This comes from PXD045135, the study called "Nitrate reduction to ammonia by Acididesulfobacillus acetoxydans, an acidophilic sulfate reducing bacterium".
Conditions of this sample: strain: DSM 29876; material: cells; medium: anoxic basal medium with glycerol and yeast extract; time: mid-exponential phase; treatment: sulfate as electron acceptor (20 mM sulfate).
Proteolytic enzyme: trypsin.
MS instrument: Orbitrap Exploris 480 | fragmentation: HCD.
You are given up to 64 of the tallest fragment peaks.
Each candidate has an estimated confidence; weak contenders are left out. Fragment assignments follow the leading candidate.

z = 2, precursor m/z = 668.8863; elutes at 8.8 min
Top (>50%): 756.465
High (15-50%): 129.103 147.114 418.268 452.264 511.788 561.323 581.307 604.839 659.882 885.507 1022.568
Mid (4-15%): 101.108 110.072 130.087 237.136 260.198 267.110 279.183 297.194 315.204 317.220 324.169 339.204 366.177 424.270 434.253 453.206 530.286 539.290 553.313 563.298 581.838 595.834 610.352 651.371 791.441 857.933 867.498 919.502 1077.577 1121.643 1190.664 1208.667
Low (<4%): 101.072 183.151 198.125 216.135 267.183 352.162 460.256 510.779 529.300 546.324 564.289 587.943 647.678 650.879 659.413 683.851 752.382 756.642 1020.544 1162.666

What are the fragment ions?
101.07  Q immonium
101.11  a1
110.07  H immonium
129.10  y1-H2O
130.09  y1-NH3
147.11  y1
198.13  b2-H2O
216.14  b2
237.14  internal VH
260.20  y2
267.11  internal HE
297.19  b3-H2O
315.20  b3
317.22  y3
324.17  internal SVH
339.20  internal PLQ
366.18  internal VHE
418.27  y4
424.27  a4
434.25  b4-H2O
452.26  b4
460.26  b8++
510.78  b9++
511.79  y9++
529.30  y5-NH3
530.29  b10-H2O++
539.29  b10++
546.32  y5
553.31  a5
561.32  y10++
563.30  b5-H2O
581.31  b5
595.83  b11++
604.84  y11++
659.41  y6
659.88  p-H2O++
756.47  y7
791.44  b7
867.50  y8-H2O
885.51  y8
919.50  b8
1020.54  b9
1022.57  y9
1077.58  b10
1121.64  y10
1162.67  a11
1190.66  b11
1208.67  y11

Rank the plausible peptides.
KSVHEPLQTGLK
Confidence in the match: almost certain